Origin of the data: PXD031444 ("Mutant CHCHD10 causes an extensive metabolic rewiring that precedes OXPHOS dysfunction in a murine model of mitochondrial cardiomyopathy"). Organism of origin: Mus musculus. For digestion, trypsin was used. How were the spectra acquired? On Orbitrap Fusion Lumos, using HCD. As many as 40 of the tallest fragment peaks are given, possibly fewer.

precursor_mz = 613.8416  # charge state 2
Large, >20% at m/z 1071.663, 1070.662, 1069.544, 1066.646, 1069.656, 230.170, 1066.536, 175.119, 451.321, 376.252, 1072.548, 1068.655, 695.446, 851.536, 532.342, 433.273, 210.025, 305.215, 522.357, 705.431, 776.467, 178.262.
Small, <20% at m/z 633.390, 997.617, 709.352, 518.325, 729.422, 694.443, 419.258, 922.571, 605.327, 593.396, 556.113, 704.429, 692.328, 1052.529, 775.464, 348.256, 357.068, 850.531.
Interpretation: (+304.21)-NVPNWHR
Assignment confidence: fairly high, 90%
Intensity explained: 14%
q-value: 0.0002
Neutral mass: 1225.669 Da
Marked peaks:
y1	175.12
y5	709.35
b1	419.26
b2	518.33
b4	729.42
y5-NH3	692.33
p-NH3^2	605.33
intact tag	305.22
Likely also present: (+304.21)-AGVTAAK(+304.21) [z=2] - b2 433.27, y1 451.32, y2 522.36, b3 532.34, y3 593.40, b4 633.39, y4 694.44, b5 704.43, b6 775.46, y6 850.53